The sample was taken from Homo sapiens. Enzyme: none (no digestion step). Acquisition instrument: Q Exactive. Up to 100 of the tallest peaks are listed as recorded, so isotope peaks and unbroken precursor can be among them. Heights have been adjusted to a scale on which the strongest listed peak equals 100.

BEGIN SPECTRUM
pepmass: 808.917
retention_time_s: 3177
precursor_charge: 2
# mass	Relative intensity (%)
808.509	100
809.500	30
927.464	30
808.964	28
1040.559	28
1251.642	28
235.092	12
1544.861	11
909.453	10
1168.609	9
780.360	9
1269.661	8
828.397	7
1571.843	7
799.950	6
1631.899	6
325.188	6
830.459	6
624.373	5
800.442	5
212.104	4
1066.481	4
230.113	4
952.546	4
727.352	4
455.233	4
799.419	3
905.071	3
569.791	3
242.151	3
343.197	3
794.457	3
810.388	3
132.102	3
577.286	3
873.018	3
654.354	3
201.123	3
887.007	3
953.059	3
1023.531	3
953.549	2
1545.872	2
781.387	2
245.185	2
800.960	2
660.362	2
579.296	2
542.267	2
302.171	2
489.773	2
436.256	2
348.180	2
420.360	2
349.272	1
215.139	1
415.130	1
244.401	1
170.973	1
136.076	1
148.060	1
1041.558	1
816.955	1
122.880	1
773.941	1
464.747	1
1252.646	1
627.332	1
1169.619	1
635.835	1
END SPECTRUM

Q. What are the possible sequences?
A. IGHSFGGATVIQTLSE, firm

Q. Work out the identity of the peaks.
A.
  148.06 y1
  201.12 int TV
  212.10 int QT-H2O
  215.14 int TL
  230.11 int QT
  235.09 y2
  242.15 int IQ
  302.17 int TLS
  325.19 int IQT-H2O
  343.20 int IQT
  348.18 y3
  455.23 b10-H2O^2
  542.27 b5
  577.29 y5
  727.35 b8
  828.40 b9
  909.45 b10-H2O
  927.46 b10
  1040.56 b11
  1041.56 b11+i
  1168.61 b12
  1169.62 b12+i
  1251.64 b13-H2O
  1252.65 b13-H2O+i
  1269.66 b13

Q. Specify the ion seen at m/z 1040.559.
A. That peak, m/z 1040.559, is b11: the first 11 residues (IGHSFGGATVI), charge 1+.

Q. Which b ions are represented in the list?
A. b5, b8, b9, b10, b11, b12 and b13.

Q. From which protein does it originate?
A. Platelet-activating factor acetylhydrolase (PLA2G7, Q13093), residues 270 to 285.